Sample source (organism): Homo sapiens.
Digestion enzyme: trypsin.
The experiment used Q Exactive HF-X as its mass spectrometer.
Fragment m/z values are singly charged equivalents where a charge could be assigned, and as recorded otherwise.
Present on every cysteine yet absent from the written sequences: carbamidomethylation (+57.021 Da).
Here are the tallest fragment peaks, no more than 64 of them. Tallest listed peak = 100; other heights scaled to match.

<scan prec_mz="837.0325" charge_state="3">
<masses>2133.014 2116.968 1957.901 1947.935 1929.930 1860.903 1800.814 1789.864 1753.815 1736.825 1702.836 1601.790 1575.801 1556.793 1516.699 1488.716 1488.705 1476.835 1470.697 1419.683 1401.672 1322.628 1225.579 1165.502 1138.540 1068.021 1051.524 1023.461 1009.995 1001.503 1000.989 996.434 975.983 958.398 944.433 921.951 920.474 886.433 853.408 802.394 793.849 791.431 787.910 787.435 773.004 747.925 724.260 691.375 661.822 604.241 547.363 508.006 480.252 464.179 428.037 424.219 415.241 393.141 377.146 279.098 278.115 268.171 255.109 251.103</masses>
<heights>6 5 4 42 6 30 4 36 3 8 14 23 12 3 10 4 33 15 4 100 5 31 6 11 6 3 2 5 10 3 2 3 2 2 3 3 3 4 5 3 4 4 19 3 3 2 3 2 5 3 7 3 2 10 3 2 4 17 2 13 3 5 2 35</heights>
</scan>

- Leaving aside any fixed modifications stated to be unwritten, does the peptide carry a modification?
  Yes, it is modified: phosphorylation on S10, a SILAC label on K19 and a heavy SILAC label on R22.

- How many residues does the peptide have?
  Residue count: 22.

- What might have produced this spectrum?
  DYNASASTIS[+79.9663]PPSSMEEDK[+4.0251]FSR[+6.0201] (prob. 99%)

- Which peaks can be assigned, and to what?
  251.103 -> a2, 268.171 -> y2, 278.115 -> internal YN, 279.098 -> b2, 393.141 -> b3, 415.241 -> y3, 464.179 -> b4, 547.363 -> y4, 604.241 -> b6-H2O, 661.822 -> y11^2, 791.431 -> y6, 793.849 -> y13^2, 920.474 -> y7, 944.433 -> y16^2, 1009.995 -> y19-H3PO4^2, 1023.461 -> y18^2, 1051.524 -> y8, 1138.540 -> y9, 1225.579 -> y10, 1322.628 -> y11, 1401.672 -> y12-H2O, 1419.683 -> y12, 1488.705 -> y13-H3PO4, 1601.790 -> y14-H3PO4, 1702.836 -> y15-H3PO4, 1789.864 -> y16-H3PO4, 1800.814 -> y15, 1860.903 -> y17-H3PO4, 1947.935 -> y18-H3PO4, 2116.968 -> y19, 2133.014 -> y20-H3PO4

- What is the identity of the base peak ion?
  Peak at m/z 1419.683, assigned y12: the last 12 residues (PPSSMEEDKFSR), charge 1+.

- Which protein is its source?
  Microtubule-associated protein 1B (MAP1B, P46821), residues 1199 to 1220.

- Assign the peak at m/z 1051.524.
  At m/z 1051.524: y8, corresponding to the last 8 residues (MEEDKFSR), charge 1+.